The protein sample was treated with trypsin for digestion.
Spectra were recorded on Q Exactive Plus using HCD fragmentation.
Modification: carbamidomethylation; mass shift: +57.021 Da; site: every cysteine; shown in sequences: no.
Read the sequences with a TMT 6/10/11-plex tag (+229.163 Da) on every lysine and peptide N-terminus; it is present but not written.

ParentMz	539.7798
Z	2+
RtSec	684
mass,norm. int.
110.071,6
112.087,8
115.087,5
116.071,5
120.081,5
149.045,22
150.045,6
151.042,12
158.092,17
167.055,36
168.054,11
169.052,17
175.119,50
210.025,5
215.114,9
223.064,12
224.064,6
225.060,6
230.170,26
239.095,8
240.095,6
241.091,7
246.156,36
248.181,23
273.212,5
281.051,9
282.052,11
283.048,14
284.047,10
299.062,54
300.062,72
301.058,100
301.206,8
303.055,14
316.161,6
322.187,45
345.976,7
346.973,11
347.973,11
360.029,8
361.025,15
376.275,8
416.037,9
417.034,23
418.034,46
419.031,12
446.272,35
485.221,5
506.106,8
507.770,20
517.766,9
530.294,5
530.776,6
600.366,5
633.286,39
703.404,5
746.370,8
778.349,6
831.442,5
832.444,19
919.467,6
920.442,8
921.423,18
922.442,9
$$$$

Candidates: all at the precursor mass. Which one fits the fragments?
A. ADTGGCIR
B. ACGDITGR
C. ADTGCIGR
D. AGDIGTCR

ACGDITGR, labeled B. Looking at matched b and y ions, we get 3 for A, 6 for B, 3 for C and 3 for D.

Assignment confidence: 0.95
Fragment annotation: 112.087 -> Imm-R-NH3 | 158.092 -> y1-NH3 | 175.119 -> y1 | 215.114 -> y2-NH3 | 230.170 -> intact tag | 273.212 -> a1 | 301.206 -> b1 | 316.161 -> y3-NH3 | 446.272 -> y4 | 530.776 -> parent-H2O++ | 633.286 -> b4 | 746.370 -> b5 | 778.349 -> y7